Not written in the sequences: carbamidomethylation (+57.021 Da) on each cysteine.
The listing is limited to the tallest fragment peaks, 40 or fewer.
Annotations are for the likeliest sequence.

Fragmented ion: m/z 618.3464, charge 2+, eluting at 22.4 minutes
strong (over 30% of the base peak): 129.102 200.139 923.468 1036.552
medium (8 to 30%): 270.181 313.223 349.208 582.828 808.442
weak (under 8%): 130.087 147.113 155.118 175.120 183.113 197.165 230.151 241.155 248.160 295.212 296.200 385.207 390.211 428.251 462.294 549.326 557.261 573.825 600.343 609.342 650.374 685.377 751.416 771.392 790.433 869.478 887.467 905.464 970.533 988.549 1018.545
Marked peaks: y1-H2O = 129.102, y1-NH3 = 130.087, y1 = 147.113, b2-NH3 = 183.113, b2 = 200.139, y2-H2O = 230.151, y2 = 248.160, b3-H2O = 295.212, b3-NH3 = 296.200, b3 = 313.223, y3 = 349.208, b4 = 428.251, y4 = 462.294, y5 = 549.326, y11-H2O 2+ = 573.825, y11 2+ = 582.828, precursor-H2O 2+ = 609.342, y6 = 650.374, y7 = 751.416, y8-H2O = 790.433, y8 = 808.442, b9-H2O = 869.478, y9-H2O = 905.464, y9 = 923.468, y10-H2O = 1018.545, y10 = 1036.552
Sequence: AKLDGTTSLTTK [0.99]
Molecular formula: C52H94N14O20 | Calculated monoisotopic mass: 1234.6769 Da | Mass error: +1.1 ppm | Matched intensity: 91% | Bond coverage: 11 of 11 | From protein: Vitellogenin domain-containing protein (apobb.1, A0A8C4GX89) | Position in protein: 3064-3075 | Species: Dicentrarchus labrax | Residues whose order the peaks leave open: none

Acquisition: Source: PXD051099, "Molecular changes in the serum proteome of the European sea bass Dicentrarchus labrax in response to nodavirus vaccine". Sample species: Dicentrarchus labrax. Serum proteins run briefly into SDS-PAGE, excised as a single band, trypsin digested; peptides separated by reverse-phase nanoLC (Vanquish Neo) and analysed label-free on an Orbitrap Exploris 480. Sample conditions: material: blood serum. Digested with trypsin. The mass spectrometer used for acquisition was Orbitrap Exploris 480.